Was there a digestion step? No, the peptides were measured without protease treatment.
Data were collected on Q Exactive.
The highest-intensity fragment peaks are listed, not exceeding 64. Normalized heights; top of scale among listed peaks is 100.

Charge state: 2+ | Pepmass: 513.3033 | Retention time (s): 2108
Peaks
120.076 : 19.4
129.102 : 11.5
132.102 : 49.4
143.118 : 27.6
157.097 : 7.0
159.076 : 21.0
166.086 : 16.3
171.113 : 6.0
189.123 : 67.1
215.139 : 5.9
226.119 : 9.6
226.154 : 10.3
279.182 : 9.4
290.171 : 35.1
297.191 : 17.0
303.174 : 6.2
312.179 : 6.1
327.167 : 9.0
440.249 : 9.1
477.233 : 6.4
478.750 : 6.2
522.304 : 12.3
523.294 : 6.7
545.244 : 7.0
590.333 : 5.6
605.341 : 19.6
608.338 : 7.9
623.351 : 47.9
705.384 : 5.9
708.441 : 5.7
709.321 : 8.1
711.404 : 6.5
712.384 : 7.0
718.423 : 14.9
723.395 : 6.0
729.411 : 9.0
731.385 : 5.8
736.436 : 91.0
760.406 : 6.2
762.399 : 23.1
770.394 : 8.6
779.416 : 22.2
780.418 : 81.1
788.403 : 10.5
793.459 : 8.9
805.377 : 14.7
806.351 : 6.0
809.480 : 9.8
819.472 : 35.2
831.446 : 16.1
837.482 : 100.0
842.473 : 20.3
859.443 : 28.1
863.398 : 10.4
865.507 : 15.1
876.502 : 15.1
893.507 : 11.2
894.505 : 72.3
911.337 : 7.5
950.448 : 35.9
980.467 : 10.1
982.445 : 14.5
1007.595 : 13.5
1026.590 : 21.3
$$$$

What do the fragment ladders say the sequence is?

Precursor m/z 513.3033, charge 2+, neutral mass 1024.592 Da.

y-ion series, C-terminus onward, starting at 19.018 (water plus a proton):
y1 132.102: +113.084 = L/I
y2 189.123: +57.021 = G
y3 290.171: +101.048 = T
y ion 729.411: +439.240 = a gap that this step does not resolve
Final y -> MH+: 296.19 = a gap that this step does not resolve

The b ions, taken from the N-terminus, build up from a proton (1.007):
b2 226.154: +225.147 = perhaps K + P (order unknown)
b3 297.191: +71.037 = A
b5 522.304: +225.113 = perhaps P + Q (order unknown)
b6 623.351: +101.047 = T
b7 736.436: +113.085 = L/I
b8 837.482: +101.046 = T
b9 894.505: +57.023 = G
From: last b ion; to: whole peptide (MH+ - H2O); difference: 113.08 = L/I

That gives [225.147 Da]A[225.113 Da]TLTGL; these steps do not settle the rest. Mass does not tell L from I, so L stands for either.

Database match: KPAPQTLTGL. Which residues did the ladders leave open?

225.147 Da is KP, whose residues add up to 225.148.
225.113 Da is PQ, whose residues add up to 225.111.
Peptide mass: 1024.592 Da (calculated).

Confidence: very high
Assignments: 837.482 is b8, 736.436 is b7, 894.505 is b9, 189.123 is y2, 132.102 is y1, 623.351 is b6, 819.472 is b8-H2O, 290.171 is y3, 159.076 is internal TG, 605.341 is b6-H2O, 297.191 is b3, 718.423 is b7-H2O, 522.304 is b5, 226.154 is b2, 226.119 is internal PQ, 279.182 is b3-H2O, 440.249 is internal PQTL, 729.411 is y7, 327.167 is internal PQT, 608.338 is internal PAPQTL, 712.384 is y7-NH3, 711.404 is y7-H2O, 303.174 is b6-H2O^2, 312.179 is b6^2, 171.113 is y2-H2O, 215.139 is internal TL, 708.441 is a7